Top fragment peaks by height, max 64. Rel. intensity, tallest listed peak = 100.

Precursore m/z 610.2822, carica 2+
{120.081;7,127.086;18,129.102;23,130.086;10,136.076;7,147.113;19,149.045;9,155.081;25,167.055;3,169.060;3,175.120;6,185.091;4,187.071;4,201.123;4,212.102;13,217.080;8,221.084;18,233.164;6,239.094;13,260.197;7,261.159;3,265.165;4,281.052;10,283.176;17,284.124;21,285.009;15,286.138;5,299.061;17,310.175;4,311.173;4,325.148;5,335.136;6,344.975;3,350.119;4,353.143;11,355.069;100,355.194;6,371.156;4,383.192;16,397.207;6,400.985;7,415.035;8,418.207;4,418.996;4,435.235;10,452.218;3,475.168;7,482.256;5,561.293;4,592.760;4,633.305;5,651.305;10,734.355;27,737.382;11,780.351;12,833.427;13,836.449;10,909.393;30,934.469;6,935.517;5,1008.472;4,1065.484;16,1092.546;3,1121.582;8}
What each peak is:
* 175.120 = y1
* 435.235 = y3
* 651.305 = y5
* 780.351 = y6
* 909.393 = y7
* 1008.472 = y8
* 1065.484 = y9
* 155.081 = b2
* 212.102 = b3
* 311.173 = b4
* 418.207 = y3-NH3
* 633.305 = y5-H2O
* 127.086 = a2
* 283.176 = a4
* 286.138 = int GVE
* 383.192 = int PGVE
* 475.168 = int EESE
* 136.076 = imm Y
Proposed sequence: GPGVEESEPYR
Assignment confidence: almost certain, 99%
Other candidates: none close
Formula: C52H78N14O20; Monoisotopic mass: 1218.5517 Da; Intensity explained: 31%; Backbone bonds with an ion: 7 of 10; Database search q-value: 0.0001; Residues the ladder does not order: G1-P2, S7-E8, P9-Y10

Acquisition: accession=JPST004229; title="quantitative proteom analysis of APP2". Derived from Arabidopsis thaliana. Proteolysis was carried out with trypsin. Peptides were fragmented with HCD and the spectra were recorded on Orbitrap Exploris 480.